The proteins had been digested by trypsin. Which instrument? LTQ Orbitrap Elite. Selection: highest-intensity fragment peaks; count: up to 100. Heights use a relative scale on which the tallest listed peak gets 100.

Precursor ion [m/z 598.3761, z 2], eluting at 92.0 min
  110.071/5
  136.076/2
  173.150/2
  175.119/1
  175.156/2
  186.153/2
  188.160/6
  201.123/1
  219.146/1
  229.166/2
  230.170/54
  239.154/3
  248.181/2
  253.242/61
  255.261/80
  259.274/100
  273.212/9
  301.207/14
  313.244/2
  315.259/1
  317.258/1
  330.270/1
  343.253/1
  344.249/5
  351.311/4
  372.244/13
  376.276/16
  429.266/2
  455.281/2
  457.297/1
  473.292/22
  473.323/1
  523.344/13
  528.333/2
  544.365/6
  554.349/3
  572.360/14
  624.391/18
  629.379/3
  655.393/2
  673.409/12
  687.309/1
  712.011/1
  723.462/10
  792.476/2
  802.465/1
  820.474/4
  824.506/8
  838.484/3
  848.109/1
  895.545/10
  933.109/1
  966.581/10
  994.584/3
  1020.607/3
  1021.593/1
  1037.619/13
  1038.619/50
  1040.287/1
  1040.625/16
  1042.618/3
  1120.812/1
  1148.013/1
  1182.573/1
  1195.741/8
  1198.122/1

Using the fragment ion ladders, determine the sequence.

Precursor m/z 598.3761 at 2+ works out to 1194.738 Da neutral mass.

Beginning at water plus a proton (19.018), read the y ions from the C-terminus:
y1 376.276: +357.258 = K(+229.16)
y2 523.344: +147.068 = F
y3 624.391: +101.047 = T
y4 723.462: +99.071 = V
y5 824.506: +101.044 = T
y6 895.545: +71.039 = A
End of the y ladder to MH+: 300.20 = A with the terminal +229.16

b ladder from the N-terminus, baseline proton = 1.007:
b1 301.207: +300.200 = A with the terminal +229.16
b2 372.244: +71.037 = A
b3 473.292: +101.048 = T
b4 572.360: +99.068 = V
b5 673.409: +101.049 = T
b6 820.474: +147.065 = F
The last b ion falls 357.26 short of MH+ minus water, which corresponds to K(+229.16)

[TMT6plex]-AATVTFK[TMT6plex] matches; calculated mass 1194.738 Da.

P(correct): 99%
Fragment annotation: y1 = 376.28 | y2 = 523.34 | y3 = 624.39 | y4 = 723.46 | y5 = 824.51 | y6 = 895.55 | b1 = 301.21 | b2 = 372.24 | b3 = 473.29 | b4 = 572.36 | b5 = 673.41 | b6 = 820.47 | b3-18 = 455.28 | b4-18 = 554.35 | b5-18 = 655.39 | b6-18 = 802.47 | a1 = 273.21 | a2 = 344.25 | a4 = 544.37 | a6 = 792.48 | precursor = 1195.74 | whole tag = 230.17